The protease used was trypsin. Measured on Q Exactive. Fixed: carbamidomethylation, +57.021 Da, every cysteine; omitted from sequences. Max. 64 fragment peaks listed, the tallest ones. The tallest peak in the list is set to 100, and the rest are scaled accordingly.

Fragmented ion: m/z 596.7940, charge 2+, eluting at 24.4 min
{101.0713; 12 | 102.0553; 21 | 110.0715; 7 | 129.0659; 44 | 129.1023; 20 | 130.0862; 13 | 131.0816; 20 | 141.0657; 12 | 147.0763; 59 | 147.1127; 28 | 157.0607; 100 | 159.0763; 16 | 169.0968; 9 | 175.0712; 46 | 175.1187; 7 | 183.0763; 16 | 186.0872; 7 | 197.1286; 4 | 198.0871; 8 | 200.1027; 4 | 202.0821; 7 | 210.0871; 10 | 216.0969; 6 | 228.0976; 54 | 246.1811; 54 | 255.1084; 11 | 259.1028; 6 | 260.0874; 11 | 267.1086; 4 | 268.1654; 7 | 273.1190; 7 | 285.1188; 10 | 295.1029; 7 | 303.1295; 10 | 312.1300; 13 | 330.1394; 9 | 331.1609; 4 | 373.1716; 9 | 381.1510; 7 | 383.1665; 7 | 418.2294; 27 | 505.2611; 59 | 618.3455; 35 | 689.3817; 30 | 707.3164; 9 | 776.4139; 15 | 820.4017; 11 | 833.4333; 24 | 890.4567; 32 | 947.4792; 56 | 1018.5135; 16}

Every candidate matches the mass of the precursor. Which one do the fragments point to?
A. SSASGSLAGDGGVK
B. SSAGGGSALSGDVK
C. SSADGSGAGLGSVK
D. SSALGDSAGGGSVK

Option B: SSAGGGSALSGDVK.

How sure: 99%
Peak annotations:
y(1) 147.1127
y(2) 246.1811
y(4) 418.2294
y(5) 505.2611
y(6) 618.3455
y(7) 689.3817
y(8) 776.4139
y(9) 833.4333
y(10) 890.4567
y(11) 947.4792
y(12) 1018.5135
b(2) 175.0712
b(4) 303.1295
y(1)-H2O 129.1023
y(1)-NH3 130.0862
b(2)-H2O 157.0607
b(3)-H2O 228.0976
b(4)-H2O 285.1188
a(2) 147.0763
internal-AG-CO 101.0713
internal-AG 129.0659
internal-SA-CO 131.0816
internal-SA-H2O 141.0657
internal-SA 159.0763
internal-AGG 186.0872
internal-SAG-H2O 198.0871
internal-GGS 202.0821
internal-SAG 216.0969
internal-GGGS 259.1028
internal-SGD 260.0874
internal-SAGG 273.1190
internal-LSGD 373.1716